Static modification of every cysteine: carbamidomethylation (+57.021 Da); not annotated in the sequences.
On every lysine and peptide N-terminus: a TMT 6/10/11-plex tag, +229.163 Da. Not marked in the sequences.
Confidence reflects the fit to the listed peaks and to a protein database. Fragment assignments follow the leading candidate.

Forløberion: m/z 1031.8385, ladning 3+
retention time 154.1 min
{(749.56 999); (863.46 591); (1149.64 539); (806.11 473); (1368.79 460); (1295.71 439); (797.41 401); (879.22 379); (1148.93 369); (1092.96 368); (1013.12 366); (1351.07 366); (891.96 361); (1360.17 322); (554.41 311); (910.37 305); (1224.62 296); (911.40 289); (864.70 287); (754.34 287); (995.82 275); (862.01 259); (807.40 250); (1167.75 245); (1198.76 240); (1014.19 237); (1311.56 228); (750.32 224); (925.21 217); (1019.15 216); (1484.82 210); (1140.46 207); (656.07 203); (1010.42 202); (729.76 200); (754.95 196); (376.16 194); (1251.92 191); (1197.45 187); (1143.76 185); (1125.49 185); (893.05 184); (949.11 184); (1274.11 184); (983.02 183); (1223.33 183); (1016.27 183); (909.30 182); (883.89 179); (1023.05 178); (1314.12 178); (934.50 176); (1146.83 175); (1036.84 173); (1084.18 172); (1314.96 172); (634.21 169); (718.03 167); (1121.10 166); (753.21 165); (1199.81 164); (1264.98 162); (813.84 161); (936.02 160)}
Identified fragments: y1 +K at 376.16, y3 +EE at 634.21, y4 +Y at 797.41, y5 +L at 910.37, y7 +CQ at 1198.76, y9 +GL at 1368.79, b5 at 909.30, b7 +ES at 1125.49, b8 +V at 1224.62, b11 2+ +SDA at 749.56, b12 2+ +L at 806.11, b13 2+ +D at 863.46, b18 2+ at 1148.93, y13 2+ or b14 2+ at 891.96, y17 2+ or b17 2+ at 1092.96, b9 or y8 at 1311.56, y7 iso1 at 1199.81
Candidate: TYMHFESVSDALDGLCQLYEEK, 99%
Chemical formula: C131[13C]8H211N29[15N]2O44S2
Calculated mass: 3092.4877 Da
Matched intensity: 36%
Bond coverage: 11 of 21
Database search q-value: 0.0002
Organism: Paratrimastix pyriformis
Residues the ladder does not order: T1-F5, E6-S7, S9-A11, G14-L15, C16-Q17

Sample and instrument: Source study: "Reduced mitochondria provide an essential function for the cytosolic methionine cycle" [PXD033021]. Sample origin: Paratrimastix pyriformis. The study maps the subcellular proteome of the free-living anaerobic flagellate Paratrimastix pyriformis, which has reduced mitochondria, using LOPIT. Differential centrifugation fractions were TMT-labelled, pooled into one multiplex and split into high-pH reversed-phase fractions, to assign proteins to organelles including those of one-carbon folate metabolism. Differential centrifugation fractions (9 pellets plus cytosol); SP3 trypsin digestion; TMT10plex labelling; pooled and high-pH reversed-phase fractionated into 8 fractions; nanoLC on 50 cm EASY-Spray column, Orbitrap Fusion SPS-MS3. The digestion used trypsin. Fragment spectra were generated by CID and measured on Orbitrap Fusion. Fragment m/z values are accurate only to about 0.5.